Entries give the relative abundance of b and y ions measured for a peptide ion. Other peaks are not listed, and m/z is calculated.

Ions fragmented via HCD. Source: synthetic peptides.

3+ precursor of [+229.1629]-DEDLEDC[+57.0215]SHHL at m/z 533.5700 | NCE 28
132.102 2% "y(1)", 247.130 2% "y(4)++", 269.161 11% "y(2)", 327.145 11% "y(5)++", 345.197 2% "b(1)", 384.658 17% "y(6)++", 406.220 6% "y(3)", 449.180 7% "y(7)++",
474.240 9% "b(2)", 493.252 13% "y(4)", 505.722 8% "y(8)++", 589.267 100% "b(3)", 653.282 15% "y(5)", 665.775 3% "b(9)++", 702.351 54% "b(4)", 734.304 6% "b(10)++",
768.309 35% "y(6)", 831.393 11% "b(5)", 897.352 14% "y(7)", 946.420 7% "b(6)"

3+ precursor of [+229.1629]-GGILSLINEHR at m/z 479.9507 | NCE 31
156.593 2% "y(2)++", 175.119 16% "y(1)", 278.135 9% "y(4)++", 312.178 30% "y(2)", 334.677 24% "y(5)++", 344.213 8% "b(2)", 391.219 10% "y(6)++", 434.735 9% "y(7)++",
441.220 16% "y(3)", 457.297 72% "b(3)", 491.277 2% "y(8)++", 555.263 100% "y(4)", 570.381 38% "b(4)", 657.413 61% "b(5)", 668.347 53% "y(5)", 770.497 29% "b(6)",
781.432 10% "y(6)", 868.464 14% "y(7)", 883.581 2% "b(7)"

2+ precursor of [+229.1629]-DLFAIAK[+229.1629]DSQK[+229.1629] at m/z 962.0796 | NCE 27
345.197 16% "b(1)", 376.276 20% "y(1)", 458.281 14% "b(2)", 504.334 5% "y(2)", 532.329 5% "y(5)++", 591.366 95% "y(3)", 605.350 16% "b(3)", 624.390 9% "y(7)++",
659.908 5% "y(8)++", 666.900 27% "b(8)++", 676.387 24% "b(4)", 706.393 15% "y(4)", 733.443 7% "y(9)++", 774.445 12% "b(10)++", 789.471 42% "b(5)", 789.985 100% "y(10)++",
860.508 14% "b(6)", 1063.651 15% "y(5)", 1134.688 28% "y(6)", 1217.766 10% "b(7)", 1247.772 10% "y(7)", 1318.809 10% "y(8)", 1332.793 43% "b(8)", 1465.878 8% "y(9)",
1547.883 7% "b(10)"

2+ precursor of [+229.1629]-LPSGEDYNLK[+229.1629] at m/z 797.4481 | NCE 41
343.254 100% "b(1)", 376.276 58% "y(1)", 440.307 4% "b(2)", 489.360 31% "y(2)", 527.339 5% "b(3)", 584.361 3% "b(4)", 603.403 24% "y(3)", 626.325 3% "y(9)++",
713.403 5% "b(5)", 766.466 32% "y(4)", 828.430 21% "b(6)", 881.493 10% "y(5)", 991.493 3% "b(7)", 1010.536 2% "y(6)", 1067.557 7% "y(7)", 1105.536 8% "b(8)",
1154.589 8% "y(8)", 1218.620 2% "b(9)", 1251.642 37% "y(9)"

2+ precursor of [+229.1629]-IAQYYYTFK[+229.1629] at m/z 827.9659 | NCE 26
343.254 100% "b(1)", 376.276 50% "y(1)", 414.291 55% "b(2)", 523.344 30% "y(2)", 542.350 62% "b(3)", 624.392 39% "y(3)", 705.413 32% "b(4)", 787.455 41% "y(4)",
868.477 45% "b(5)", 950.518 49% "y(5)", 1031.540 20% "b(6)", 1113.582 41% "y(6)", 1132.588 21% "b(7)", 1241.640 37% "y(7)", 1279.656 21% "b(8)", 1312.677 75% "y(8)"

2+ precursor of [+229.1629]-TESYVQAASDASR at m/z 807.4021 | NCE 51
175.119 99% "y(1)", 262.151 14% "y(2)", 331.218 40% "b(1)", 333.188 71% "y(3)", 448.215 6% "y(4)", 460.260 73% "b(2)", 535.247 4% "y(5)", 547.292 100% "b(3)",
606.284 4% "y(6)", 677.321 3% "y(7)", 710.356 71% "b(4)", 805.380 2% "y(8)", 809.424 17% "b(5)", 937.483 5% "b(6)"

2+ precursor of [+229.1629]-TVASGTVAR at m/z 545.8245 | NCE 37
175.119 100% "y(1)", 246.156 5% "y(2)", 331.218 28% "b(1)", 345.224 4% "y(3)", 430.286 23% "b(2)", 501.323 22% "b(3)", 503.294 8% "y(5)", 588.355 16% "b(4)",
590.326 15% "y(6)", 645.377 32% "b(5)", 661.363 34% "y(7)", 746.425 90% "b(6)", 760.431 39% "y(8)", 845.493 36% "b(7)", 916.530 35% "b(8)"

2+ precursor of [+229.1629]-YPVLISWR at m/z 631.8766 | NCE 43
175.119 76% "y(1)", 361.198 14% "y(2)", 393.234 98% "b(1)", 448.230 16% "y(3)", 589.355 62% "b(3)", 702.439 64% "b(4)", 773.467 9% "y(6)", 815.523 16% "b(5)",
870.520 100% "y(7)", 902.555 12% "b(6)"

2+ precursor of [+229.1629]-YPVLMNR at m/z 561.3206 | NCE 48
175.119 87% "y(1)", 289.162 11% "y(2)", 393.234 100% "b(1)", 420.202 14% "y(3)", 490.286 32% "b(2)", 533.286 15% "y(4)", 589.355 54% "b(3)", 702.439 18% "b(4)",
729.408 45% "y(6)"

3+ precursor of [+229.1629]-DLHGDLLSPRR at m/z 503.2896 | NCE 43
175.119 50% "y(1)", 214.640 4% "y(3)++", 258.156 3% "y(4)++", 298.174 25% "b(3)++", 314.698 2% "y(5)++", 326.684 9% "b(4)++", 331.220 1% "y(2)", 345.197 100% "b(1)",
371.240 6% "y(6)++", 384.198 39% "b(5)++", 428.273 3% "y(3)", 458.281 65% "b(2)", 497.282 1% "b(7)++", 515.305 6% "y(4)", 525.794 1% "y(9)++", 595.340 5% "b(3)",
628.389 3% "y(5)", 652.362 2% "b(4)", 741.473 2% "y(6)", 767.389 12% "b(5)", 880.473 1% "b(6)", 913.521 1% "y(8)"

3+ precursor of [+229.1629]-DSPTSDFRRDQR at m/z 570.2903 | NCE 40
175.119 24% "y(1)", 303.178 100% "y(2)", 345.197 28% "b(1)", 418.204 11% "y(3)", 432.229 32% "b(2)", 439.241 38% "y(6)++", 568.283 5% "b(8)++", 574.306 3% "y(4)",
630.330 9% "b(4)", 646.333 9% "b(9)++", 682.837 11% "y(11)++", 703.847 5% "b(10)++", 717.362 3% "b(5)", 767.876 8% "b(11)++", 832.389 54% "b(6)", 979.457 2% "b(7)"

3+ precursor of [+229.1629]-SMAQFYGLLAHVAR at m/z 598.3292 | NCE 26
175.119 21% "y(1)", 241.645 15% "y(4)++", 246.156 16% "y(2)", 277.164 26% "y(5)++", 333.706 26% "y(6)++", 345.224 11% "y(3)", 390.248 23% "y(7)++", 418.759 26% "y(8)++",
482.283 63% "y(4)", 500.290 25% "y(9)++", 519.280 19% "b(3)", 553.320 95% "y(5)", 573.825 16% "y(10)++", 647.338 90% "b(4)", 666.405 77% "y(6)", 724.882 18% "b(11)++",
774.416 14% "b(12)++", 779.489 18% "y(7)", 794.407 100% "b(5)", 836.510 100% "y(8)", 957.470 15% "b(6)", 999.573 46% "y(9)", 1014.492 63% "b(7)", 1127.576 41% "b(8)"

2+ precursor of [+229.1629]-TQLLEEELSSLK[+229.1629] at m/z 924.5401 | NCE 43
331.218 54% "b(1)", 376.276 62% "y(1)", 459.276 100% "b(2)", 489.360 24% "y(2)", 572.361 71% "b(3)", 576.392 27% "y(3)", 663.424 31% "y(4)", 685.445 38% "b(4)",
776.508 16% "y(5)", 814.487 33% "b(5)", 905.551 8% "y(6)", 943.530 27% "b(6)", 1034.593 9% "y(7)", 1072.572 28% "b(7)", 1163.636 8% "y(8)", 1185.656 7% "b(8)",
1272.688 5% "b(9)", 1276.720 7% "y(9)", 1389.804 2% "y(10)"

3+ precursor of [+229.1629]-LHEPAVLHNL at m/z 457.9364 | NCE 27
132.102 5% "y(1)", 240.660 48% "b(2)++", 246.145 19% "y(2)", 305.182 100% "b(3)++", 343.254 19% "b(1)", 353.708 31% "b(4)++", 382.227 97% "y(7)++", 383.204 23% "y(3)",
389.226 26% "b(5)++", 438.761 29% "b(6)++", 480.313 97% "b(2)", 495.303 16% "b(7)++", 496.288 22% "y(4)", 563.832 10% "b(8)++", 595.356 18% "y(5)", 609.356 98% "b(3)",
666.393 17% "y(6)", 763.446 52% "y(7)", 989.598 11% "b(7)"